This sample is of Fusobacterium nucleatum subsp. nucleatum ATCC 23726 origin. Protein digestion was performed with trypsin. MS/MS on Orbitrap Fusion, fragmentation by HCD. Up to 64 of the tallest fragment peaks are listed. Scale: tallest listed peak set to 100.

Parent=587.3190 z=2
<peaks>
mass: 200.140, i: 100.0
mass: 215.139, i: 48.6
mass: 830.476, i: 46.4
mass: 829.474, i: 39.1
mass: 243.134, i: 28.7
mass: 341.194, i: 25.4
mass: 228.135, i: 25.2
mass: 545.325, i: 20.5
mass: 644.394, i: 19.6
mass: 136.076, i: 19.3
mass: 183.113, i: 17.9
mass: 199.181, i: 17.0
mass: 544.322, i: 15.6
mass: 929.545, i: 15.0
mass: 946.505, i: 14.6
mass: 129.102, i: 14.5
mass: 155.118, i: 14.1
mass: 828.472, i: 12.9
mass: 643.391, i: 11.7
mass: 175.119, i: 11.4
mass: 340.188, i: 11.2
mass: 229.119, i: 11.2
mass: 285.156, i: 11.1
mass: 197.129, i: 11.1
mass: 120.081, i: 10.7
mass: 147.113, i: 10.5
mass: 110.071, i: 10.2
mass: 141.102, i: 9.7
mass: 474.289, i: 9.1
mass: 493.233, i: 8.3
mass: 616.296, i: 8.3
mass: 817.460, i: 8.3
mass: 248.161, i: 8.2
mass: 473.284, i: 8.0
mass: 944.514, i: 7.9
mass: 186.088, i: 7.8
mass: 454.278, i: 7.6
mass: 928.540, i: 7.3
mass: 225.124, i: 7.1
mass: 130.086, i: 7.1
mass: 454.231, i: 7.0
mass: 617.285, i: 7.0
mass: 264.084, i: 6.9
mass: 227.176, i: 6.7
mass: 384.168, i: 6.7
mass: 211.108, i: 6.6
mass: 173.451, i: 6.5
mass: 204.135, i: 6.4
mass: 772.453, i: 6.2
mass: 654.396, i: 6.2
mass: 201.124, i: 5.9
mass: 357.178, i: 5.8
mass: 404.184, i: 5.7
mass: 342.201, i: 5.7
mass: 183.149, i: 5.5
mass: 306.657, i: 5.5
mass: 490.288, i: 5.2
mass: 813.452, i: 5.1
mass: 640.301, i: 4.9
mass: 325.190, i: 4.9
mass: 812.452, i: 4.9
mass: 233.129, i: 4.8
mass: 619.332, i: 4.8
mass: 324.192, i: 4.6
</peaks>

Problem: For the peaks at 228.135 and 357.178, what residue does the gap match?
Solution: Here the gap is 129.043, a match for glutamate (E) with its residue mass of 129.043.

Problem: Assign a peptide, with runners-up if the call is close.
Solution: NIEYSLLHGK, 0.99

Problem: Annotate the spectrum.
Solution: y1 147.113 | y2 204.135 | y3 341.194 | y4 454.278 | y6 654.396 | y7 817.460 | y8 946.505 | b2 228.135 | b3 357.178 | y1-H2O 129.102 | y1-NH3 130.086 | b2-NH3 211.108 | a2 200.140 | int. IEYS 493.233 | imm. H 110.071 | imm. Y 136.076

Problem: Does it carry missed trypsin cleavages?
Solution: None present.

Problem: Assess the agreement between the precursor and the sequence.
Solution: Referenced to the computed m/z of 587.3168, the error is +3.8 ppm.

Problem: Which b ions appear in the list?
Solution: b2 and b3.